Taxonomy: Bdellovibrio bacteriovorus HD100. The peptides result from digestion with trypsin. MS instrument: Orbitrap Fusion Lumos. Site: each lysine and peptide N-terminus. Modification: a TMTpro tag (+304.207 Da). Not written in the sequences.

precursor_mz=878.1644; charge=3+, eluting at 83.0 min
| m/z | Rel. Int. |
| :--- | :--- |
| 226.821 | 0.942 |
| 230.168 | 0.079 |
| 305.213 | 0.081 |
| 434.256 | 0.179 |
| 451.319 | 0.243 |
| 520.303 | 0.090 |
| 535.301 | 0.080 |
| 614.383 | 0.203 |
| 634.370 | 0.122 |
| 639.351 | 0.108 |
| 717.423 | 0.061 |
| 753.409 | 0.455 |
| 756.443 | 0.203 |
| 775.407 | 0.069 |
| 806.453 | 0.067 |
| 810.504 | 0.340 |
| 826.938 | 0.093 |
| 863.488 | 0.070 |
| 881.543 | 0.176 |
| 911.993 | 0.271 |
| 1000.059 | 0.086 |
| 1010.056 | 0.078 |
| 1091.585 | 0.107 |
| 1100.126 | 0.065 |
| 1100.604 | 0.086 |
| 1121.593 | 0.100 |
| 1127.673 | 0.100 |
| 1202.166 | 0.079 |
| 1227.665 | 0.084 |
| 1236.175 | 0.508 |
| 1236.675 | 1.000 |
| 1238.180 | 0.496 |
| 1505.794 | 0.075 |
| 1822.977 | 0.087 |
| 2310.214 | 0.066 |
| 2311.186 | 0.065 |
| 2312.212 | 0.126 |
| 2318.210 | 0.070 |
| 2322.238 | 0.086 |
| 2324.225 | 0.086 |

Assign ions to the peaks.
y1 (451.319), y2 (614.383), y4 (810.504), y5 (881.543), y7 (1127.673), y10++ (756.443), y15++ (1000.059), y17++ (1100.126), b1 (434.256), b2 (535.301), b3 (634.370), b5 (806.453), b8 (1121.593), b9++ (639.351), b11 (1505.794), b11++ (753.409), b12++ (826.938), b14 (1822.977), b14++ (911.993), b16++ (1010.056), b17++ (1091.585), cleaved tag (305.213)

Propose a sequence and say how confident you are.
ETVTASIDRLDFVAPVYK (almost certain, 99%)

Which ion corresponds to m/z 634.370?
The signal at m/z 634.370 is annotated b3: the first 3 residues (ETV), charge 1+.